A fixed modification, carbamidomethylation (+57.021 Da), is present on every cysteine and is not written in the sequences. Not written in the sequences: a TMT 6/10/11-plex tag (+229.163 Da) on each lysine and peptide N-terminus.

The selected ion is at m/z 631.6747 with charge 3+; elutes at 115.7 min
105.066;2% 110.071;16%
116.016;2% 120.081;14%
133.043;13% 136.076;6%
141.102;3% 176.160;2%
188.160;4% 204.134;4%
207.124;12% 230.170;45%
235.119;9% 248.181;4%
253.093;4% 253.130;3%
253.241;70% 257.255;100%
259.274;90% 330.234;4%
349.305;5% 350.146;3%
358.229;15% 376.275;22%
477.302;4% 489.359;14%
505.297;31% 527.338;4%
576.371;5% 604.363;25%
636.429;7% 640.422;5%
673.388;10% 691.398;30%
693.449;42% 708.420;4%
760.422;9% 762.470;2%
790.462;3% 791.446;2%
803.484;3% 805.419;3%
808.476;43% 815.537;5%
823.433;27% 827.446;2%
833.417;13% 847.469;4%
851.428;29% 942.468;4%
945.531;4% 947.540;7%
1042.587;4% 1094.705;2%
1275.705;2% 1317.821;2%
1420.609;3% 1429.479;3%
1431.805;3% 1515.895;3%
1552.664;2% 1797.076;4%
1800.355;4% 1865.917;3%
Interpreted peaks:
imm H 110.071
imm F 120.081
imm C(cam) 133.043
int(PH-28) 207.124
whole tag 230.170
int(PH) 235.119
int(HN[Deamidated]) 253.093
a1 330.234
int(PHN[Deamidated]) 350.146
b1 358.229
y1 376.275
a2 477.302
y2 489.359
b2 505.297
a3 576.371
b3 604.363
y3 636.429
b4-18 673.388
b4 691.398
y4 693.449
y5-17 791.446
y5 808.476
a5 823.433
b5-18 833.417
b5 851.428
y6 945.531
y7 1042.587
Rank 1: QFVSCPHN[Deamidated]GFIK
Probability correct: 0.99
Elemental formula: C81[13C]8H135N19[15N]2O22S; Matched intensity: 54%; Bonds covered: 11 of 11; Source protein: Uncharacterized protein (MGAL_10B059614, A0A8B6GGY4); Protein's organism: Mytilus galloprovincialis; Measured neutral mass: 1892.002 Da; Order taken from the database: none

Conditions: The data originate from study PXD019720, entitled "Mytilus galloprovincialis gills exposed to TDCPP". Sample organism: Mytilus galloprovincialis. Conditions of this sample: run type: fraction series; material: gills; mixed conditions: control, solvent control (acetone) and TDCPP 10 µg/L at 7 and 28 days; extract: high pH reversed-phase peptide fraction; fraction: fraction 6. enzyme=trypsin. Data acquired on LTQ Orbitrap Elite.